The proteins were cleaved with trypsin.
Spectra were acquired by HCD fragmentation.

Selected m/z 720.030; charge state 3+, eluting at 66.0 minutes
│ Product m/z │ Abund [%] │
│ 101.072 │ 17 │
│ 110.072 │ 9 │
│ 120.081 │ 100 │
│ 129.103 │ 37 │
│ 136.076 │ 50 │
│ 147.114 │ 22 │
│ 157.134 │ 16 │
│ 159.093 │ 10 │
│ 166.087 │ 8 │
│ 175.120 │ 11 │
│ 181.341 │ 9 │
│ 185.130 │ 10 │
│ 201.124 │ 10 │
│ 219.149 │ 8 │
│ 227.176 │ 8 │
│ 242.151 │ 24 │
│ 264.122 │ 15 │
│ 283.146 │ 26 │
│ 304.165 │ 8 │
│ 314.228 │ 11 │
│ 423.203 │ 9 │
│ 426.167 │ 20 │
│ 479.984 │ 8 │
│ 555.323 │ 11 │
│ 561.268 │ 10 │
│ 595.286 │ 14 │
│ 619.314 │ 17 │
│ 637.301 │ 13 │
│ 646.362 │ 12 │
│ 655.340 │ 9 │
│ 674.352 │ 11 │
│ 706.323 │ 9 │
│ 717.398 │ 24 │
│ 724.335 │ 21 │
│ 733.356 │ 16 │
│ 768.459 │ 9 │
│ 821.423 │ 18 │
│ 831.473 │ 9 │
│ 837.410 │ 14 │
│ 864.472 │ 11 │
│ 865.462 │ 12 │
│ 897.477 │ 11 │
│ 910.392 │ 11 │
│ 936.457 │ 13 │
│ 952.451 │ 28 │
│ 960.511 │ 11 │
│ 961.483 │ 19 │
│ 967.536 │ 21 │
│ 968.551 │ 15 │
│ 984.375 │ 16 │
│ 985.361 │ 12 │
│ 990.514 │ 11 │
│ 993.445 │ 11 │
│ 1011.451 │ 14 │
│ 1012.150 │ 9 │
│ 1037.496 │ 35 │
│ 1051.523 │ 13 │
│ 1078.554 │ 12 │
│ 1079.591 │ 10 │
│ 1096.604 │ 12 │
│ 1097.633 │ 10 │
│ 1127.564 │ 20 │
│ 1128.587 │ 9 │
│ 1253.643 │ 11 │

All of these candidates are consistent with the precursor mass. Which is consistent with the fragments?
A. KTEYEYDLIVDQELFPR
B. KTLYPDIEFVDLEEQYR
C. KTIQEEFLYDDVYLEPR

KTLYPDIEFVDLEEQYR, labeled B.

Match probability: 0.99
Interpreted peaks: {"immonium Q": 101.072, "immonium F": 120.081, "immonium Y": 136.076, "y1": 175.120, "y4": 595.286, "y5-H2O": 706.323, "y5": 724.335, "b7": 831.473, "y6": 837.410, "y7": 952.451, "b8": 960.511, "y8": 1051.523}